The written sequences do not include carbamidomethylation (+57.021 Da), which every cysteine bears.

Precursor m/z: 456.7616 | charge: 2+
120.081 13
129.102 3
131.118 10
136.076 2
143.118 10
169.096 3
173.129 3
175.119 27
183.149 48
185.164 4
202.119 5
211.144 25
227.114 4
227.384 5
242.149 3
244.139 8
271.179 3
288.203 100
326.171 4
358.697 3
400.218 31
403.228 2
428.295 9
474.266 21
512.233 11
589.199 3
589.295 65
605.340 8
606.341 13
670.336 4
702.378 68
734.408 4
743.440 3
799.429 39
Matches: {"IPLDADLR": "99%"}
Theoretical neutral mass: 911.5076 Da | Precursor mass error: +1.1 ppm | Explained intensity: 79% | Cleavages seen: 7 of 7 | Measured neutral mass: 911.509 Da
Fragment matches: [(175.119, "y1+"), (183.149, "a2+"), (211.144, "b2+"), (271.179, "y2-NH3+"), (288.203, "y2+"), (326.171, "PLD internal"), (400.218, "y7++"), (403.228, "y3+"), (474.266, "y4+"), (512.233, "PLDAD internal"), (589.295, "y5+"), (702.378, "y6+"), (799.429, "y7+")]

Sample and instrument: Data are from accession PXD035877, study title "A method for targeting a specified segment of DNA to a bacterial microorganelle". This one is from Escherichia coli. The study repurposes the Citrobacter freundii propanediol utilisation (Pdu) microcompartment, expressed in Escherichia coli, to package a specified DNA segment via an engineered LacI repressor targeted into the shell lumen. Twin-Strep-tagged microcompartments were affinity-purified, separated by SDS-PAGE, and selected gel bands were analysed by mass spectrometry to identify shell proteins and the PduD(1-18)-LacI-EGFP fusion. Sample details: strain: JW0336 (Keio collection, lacI deletion); material: affinity-purified Pdu microcompartments; treatment: L-arabinose induction; dose: 0.4% L-arabinose; time: 1 h induction; medium: M9 minimal medium with 0.2% glucose; extract: SDS-PAGE gel band tryptic digest; method: nanoLC C18, solariX XR FT-ICR, HCD MS/MS. Protease: trypsin. Frag. method: HCD.